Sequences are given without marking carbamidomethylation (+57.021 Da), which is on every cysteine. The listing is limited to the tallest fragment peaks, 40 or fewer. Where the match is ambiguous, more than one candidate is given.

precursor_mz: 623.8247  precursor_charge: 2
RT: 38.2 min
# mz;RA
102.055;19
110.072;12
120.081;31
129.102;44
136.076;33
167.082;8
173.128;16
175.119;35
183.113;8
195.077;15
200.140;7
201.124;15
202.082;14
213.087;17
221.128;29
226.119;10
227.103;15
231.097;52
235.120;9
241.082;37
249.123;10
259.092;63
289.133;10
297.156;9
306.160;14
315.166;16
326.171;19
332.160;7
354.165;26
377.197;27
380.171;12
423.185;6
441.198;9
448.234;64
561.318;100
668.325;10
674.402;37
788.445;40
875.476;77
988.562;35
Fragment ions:
175.119	y1
306.160	y2
377.197	y3
448.234	y4
561.318	y5
674.402	y6
788.445	y7
875.476	y8
988.562	y9
259.092	b2
289.133	y2-NH3
241.082	b2-H2O
354.165	b3-H2O
441.198	b4-H2O
668.325	b6-H2O
102.055	a1
231.097	a2
173.128	internal LS-CO
183.113	internal LS-H2O
201.124	internal LS
202.082	internal SN
297.156	internal LSN-H2O
315.166	internal LSN
Rank 1: EELSNILAAMR 99%
Mods: none
Monoisotopic mass: 1245.6387 Da
Cleavages seen: 9 of 10
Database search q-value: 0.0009
Precursor neutral mass: 1245.635 Da
Residues the ladder does not order: none

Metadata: Enzyme used for proteolysis: trypsin. Acquired on Q Exactive HF.